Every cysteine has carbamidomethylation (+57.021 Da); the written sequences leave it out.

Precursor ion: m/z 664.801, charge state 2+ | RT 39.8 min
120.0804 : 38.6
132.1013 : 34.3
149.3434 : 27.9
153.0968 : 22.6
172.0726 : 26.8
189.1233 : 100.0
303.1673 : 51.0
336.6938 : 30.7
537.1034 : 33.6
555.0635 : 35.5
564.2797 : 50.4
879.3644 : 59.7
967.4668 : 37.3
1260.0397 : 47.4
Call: MIGDGGAYGGFGGGL [good, 90%]
Neutral mass: 1327.587 Da; Order taken from the database: M1-Y8
Assigned peaks: 120.0804 immonium F | 132.1013 y1+ | 172.0726 int. GGG | 189.1233 y2+ | 303.1673 y4+ | 564.2797 y7+ | 879.3644 b10+

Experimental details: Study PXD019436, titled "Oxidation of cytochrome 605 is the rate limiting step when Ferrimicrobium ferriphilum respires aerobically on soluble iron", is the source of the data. The biological source of the sample is Ferrimicrobium acidiphilum DSM 19497. Recorded for this sample: strain: DSM 19497; material: cells. Protease used: trypsin. Instrument = Orbitrap Fusion; fragmentation = HCD.